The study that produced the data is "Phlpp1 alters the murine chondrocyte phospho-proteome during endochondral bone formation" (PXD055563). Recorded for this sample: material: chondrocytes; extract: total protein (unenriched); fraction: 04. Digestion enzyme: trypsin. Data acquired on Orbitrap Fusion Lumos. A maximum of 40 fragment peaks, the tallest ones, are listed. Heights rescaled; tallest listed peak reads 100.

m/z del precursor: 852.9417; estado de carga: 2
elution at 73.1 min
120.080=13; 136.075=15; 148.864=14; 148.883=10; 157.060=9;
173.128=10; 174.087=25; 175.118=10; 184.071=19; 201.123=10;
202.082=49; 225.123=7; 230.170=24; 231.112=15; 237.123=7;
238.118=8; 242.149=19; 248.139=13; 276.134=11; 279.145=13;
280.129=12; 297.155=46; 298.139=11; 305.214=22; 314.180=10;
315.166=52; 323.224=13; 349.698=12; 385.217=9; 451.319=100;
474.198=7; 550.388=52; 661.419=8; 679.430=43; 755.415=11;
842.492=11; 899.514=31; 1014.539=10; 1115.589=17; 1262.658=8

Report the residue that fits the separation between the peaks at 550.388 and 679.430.
Gap: 129.042 | Match: glutamate (E) | Residue mass: 129.043

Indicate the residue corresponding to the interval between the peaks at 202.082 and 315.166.
gap=113.084; residue=leucine or isoleucine (L/I); residue mass=113.084

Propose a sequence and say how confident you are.
NSIQFTDGYEVK(tmtpro) (prob. 99%)

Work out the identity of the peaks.
y1 +K(tmtpro) 451.319 | y2 +V 550.388 | y3 +E 679.430 | y4 +Y 842.492 | y5 +G 899.514 | y6 +D 1014.539 | y7 +T 1115.589 | y8 +F 1262.658 | b2 +NS 202.082 | b3 +I 315.166 | y3-H2O 661.419 | b2-H2O 184.071 | b3-H2O 297.155 | b3-NH3 298.139 | a2 174.087 | int. SI-CO 173.128 | int. SI 201.123 | int. IQ 242.149 | int. QF-CO 248.139 | int. QF 276.134 | Imm-F 120.080 | Imm-Y 136.075 | cleaved tag 305.214

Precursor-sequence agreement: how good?
Compared with the calculated m/z (852.9418), the error amounts to -0.2 ppm.

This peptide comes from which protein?
Ribosomal protein S6 kinase alpha-3 (Rps6ka3, P18654), residues 414 to 425.

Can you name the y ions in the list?
y1, y2, y3, y4, y5, y6, y7 and y8.